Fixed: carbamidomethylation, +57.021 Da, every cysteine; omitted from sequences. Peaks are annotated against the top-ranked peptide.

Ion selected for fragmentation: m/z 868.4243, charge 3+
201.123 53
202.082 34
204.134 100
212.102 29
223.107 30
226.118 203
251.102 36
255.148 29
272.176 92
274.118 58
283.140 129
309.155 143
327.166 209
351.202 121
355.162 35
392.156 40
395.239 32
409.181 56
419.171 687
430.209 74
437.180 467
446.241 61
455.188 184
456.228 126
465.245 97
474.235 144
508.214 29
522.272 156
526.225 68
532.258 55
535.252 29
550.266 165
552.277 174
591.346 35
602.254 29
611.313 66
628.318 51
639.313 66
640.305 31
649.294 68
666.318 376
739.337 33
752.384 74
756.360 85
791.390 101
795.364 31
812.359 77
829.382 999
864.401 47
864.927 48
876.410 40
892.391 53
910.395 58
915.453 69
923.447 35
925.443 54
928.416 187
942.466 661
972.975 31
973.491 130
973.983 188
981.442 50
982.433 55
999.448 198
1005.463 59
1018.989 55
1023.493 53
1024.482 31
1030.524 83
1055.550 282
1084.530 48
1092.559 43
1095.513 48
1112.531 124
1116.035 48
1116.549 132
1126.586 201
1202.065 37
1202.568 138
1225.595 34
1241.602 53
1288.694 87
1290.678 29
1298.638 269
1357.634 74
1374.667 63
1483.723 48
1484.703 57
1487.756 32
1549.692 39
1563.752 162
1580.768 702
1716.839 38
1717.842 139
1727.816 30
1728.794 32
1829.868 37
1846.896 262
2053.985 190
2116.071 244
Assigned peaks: 829.382 y7, 1580.768 y15, 419.171 b3-H2O, 942.466 y8, 437.180 b3, 666.318 y6, 1055.550 y9, 1298.638 y12, 327.166 int PQT, 226.118 int PQ, 1126.586 y10, 2053.985 y19, 455.188 int PGQGD, 552.277 y5, 550.266 b4, 1563.752 y15-NH3, 522.272 a4, 474.235 int PQTF, 309.155 int PQT-H2O, 283.140 int PGQ, 351.202 y3, 204.134 y2, 465.245 y4, 812.359 y7-NH3, 430.209 int FPGQ, 526.225 int PGQGDA, 649.294 y6-NH3, 274.118 int SW, 532.258 b4-H2O, 1018.989 y19-NH3^2, 925.443 y8-NH3, 1023.493 b8, 1241.602 y11, 1483.723 y14, 251.102 b2, 202.082 int NS, 223.107 a2, 535.252 y5-NH3
Possible identities:
#1 YSWIPQTFPGQGDALLYNSNFGK: 99%
Formula: C122H171N29O35 | Mass error: +0.7 ppm | Share of listed intensity explained: 64% | Backbone bonds with an ion: 16 of 22 | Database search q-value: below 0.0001 | Protein match: Beta-xylanase (SMACR_07668, A0A8S8ZVI3) | Taxon: Sordaria macrospora | Precursor neutral mass: 2602.251 Da | Stretches of unproven order: Y1-S2, P5-F8, G10-Q11, G22-K23

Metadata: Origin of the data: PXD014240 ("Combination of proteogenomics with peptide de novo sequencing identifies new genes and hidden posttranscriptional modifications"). Sample source (organism): Sordaria macrospora. Sample conditions: strain: R19027 (wild type); genotype: wild type; genome: PRJNA391581; material: mycelium; time: 7 days; medium: BMM liquid medium; method: trypsin digestion, pH 8. Digest: trypsin.